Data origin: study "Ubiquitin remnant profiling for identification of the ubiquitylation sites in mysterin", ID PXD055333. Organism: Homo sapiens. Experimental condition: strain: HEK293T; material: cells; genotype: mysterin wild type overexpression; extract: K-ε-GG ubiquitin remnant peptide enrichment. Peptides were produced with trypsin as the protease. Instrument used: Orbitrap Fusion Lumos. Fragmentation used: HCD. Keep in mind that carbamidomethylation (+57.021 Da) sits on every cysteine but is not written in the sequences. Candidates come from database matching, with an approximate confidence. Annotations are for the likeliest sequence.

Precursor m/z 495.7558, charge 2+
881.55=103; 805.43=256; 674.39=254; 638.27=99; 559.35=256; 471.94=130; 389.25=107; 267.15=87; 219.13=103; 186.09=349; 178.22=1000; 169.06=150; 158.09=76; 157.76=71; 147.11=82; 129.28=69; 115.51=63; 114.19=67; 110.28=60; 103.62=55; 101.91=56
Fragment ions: 186.09 b2; 559.35 y4; 805.43 y6; 674.39 y5; 169.06 b2-NH3; 389.25 y2; 147.11 y1; 158.09 a2
Suggested sequence: ANMDGLK[+114.0429]K (prob. 0.95)
Elemental formula: C40H71N13O14S | Precursor mass error: +0.6 ppm | Intensity explained: 44% | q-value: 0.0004 | Observed mass: 989.497 Da